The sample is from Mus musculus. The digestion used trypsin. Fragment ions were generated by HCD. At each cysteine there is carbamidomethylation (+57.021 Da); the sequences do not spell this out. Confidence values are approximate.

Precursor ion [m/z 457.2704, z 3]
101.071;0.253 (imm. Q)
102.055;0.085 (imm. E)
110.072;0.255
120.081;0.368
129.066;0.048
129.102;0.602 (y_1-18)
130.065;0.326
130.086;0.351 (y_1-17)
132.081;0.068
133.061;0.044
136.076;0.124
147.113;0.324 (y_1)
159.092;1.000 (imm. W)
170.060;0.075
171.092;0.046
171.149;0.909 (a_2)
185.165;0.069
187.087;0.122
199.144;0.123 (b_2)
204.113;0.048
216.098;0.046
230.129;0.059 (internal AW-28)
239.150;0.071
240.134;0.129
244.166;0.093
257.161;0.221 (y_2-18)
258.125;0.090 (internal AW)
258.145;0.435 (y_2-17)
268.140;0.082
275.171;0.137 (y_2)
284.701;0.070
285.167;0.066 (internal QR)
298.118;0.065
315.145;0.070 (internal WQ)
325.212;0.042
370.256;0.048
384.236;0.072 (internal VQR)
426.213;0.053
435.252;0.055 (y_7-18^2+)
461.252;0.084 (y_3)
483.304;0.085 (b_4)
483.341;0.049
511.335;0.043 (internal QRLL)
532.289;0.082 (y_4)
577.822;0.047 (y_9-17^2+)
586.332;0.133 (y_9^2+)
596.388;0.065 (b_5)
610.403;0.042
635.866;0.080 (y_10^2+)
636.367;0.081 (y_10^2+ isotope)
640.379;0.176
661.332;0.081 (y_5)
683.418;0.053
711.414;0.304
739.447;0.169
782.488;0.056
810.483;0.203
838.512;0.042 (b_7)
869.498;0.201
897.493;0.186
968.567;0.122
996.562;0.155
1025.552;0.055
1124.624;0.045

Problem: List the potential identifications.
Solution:
* VVQRLLEAWQK (almost certain)

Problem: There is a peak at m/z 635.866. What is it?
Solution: The ion y_10^2+ gives the peak at m/z 635.866; it corresponds to the last 10 residues (VQRLLEAWQK), charge 2+.

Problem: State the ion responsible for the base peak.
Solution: m/z 159.092 = imm. W; the immonium ion of tryptophan.

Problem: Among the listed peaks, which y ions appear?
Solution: y1, y2, y3, y4, y5, y9 and y10.